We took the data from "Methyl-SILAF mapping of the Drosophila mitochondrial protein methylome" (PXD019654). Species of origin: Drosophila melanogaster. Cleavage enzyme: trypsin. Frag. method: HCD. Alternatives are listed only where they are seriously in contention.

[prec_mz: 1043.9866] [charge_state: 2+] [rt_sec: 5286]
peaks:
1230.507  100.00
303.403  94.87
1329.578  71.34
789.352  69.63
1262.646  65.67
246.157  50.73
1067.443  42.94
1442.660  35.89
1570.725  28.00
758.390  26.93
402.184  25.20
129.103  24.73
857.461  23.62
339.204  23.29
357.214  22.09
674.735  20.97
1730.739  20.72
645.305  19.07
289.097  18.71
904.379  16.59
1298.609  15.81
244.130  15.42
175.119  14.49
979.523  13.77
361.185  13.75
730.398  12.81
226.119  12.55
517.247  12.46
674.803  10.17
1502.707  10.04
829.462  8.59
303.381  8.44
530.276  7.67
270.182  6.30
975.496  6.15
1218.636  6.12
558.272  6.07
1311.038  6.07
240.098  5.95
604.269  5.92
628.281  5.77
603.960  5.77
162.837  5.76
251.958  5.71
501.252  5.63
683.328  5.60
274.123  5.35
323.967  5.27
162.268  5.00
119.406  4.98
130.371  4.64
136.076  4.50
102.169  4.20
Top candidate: DKLC(cam)GAIVYYDGQQDDAR
Reliability: secure, 99%
Molecular formula: C88H135N25O32S | Calculated monoisotopic mass: 2085.9426 Da | Intensity explained: 68% | Cleavages seen: 13 of 17 | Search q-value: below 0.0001 | Taxon: Drosophila melanogaster | Observed mass: 2085.959 Da
Fragment ions: [(136.076, "Imm-Y"), (175.119, "y(1)"), (226.119, "b(2)-H2O"), (244.130, "b(2)"), (246.157, "y(2)"), (274.123, "internal LC(cam)"), (289.097, "internal C(cam)GA"), (339.204, "b(3)-H2O"), (357.214, "b(3)"), (361.185, "y(3)"), (402.184, "internal LC(cam)GA"), (517.247, "b(4)"), (604.269, "y(5)"), (628.281, "b(6)-NH3"), (645.305, "b(6)"), (730.398, "a(7)"), (758.390, "b(7)"), (789.352, "y(7)"), (829.462, "a(8)"), (857.461, "b(8)"), (904.379, "y(8)"), (1067.443, "y(9)"), (1230.507, "y(10)"), (1298.609, "b(11)"), (1329.578, "y(11)"), (1442.660, "y(12)"), (1570.725, "y(14)"), (1730.739, "y(15)")]